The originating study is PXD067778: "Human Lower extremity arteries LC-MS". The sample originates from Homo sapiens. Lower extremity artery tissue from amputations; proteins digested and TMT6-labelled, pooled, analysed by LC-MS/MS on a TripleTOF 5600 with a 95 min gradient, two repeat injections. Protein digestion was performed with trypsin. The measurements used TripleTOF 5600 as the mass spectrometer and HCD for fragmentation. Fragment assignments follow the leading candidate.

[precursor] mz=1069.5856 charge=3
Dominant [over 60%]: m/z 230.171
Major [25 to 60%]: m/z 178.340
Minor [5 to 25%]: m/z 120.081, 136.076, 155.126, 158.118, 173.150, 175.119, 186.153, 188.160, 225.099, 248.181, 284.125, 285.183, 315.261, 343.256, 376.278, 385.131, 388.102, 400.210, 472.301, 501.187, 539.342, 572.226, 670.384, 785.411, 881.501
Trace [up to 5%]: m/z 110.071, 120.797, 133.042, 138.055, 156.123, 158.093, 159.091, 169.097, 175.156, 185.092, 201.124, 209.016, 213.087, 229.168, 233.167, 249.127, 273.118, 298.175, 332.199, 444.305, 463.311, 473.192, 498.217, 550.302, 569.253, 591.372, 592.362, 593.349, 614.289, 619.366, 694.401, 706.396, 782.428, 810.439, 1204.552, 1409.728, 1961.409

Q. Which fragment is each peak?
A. y1 at 175.119, y4 at 550.302, y5(2+) at 332.199, y6 at 810.439, y7 at 881.501, b1 at 343.256, b2 at 472.301, b3 at 619.366, b4 at 706.396, b9(2+) at 782.428, y1-17 at 158.093, y2-17 at 273.118, a1 at 315.261, a2 at 444.305, a3 at 591.372, immonium F at 120.081, whole tag at 230.171

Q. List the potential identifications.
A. [TMT6plex]-IEFSK[TMT6plex]EQQDEFK[TMT6plex]EAFLLFDR (secure, 99%)

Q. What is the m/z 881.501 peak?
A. You are looking at y7 at m/z 881.501, which corresponds to the last 7 residues (AFLLFDR), charge 1+.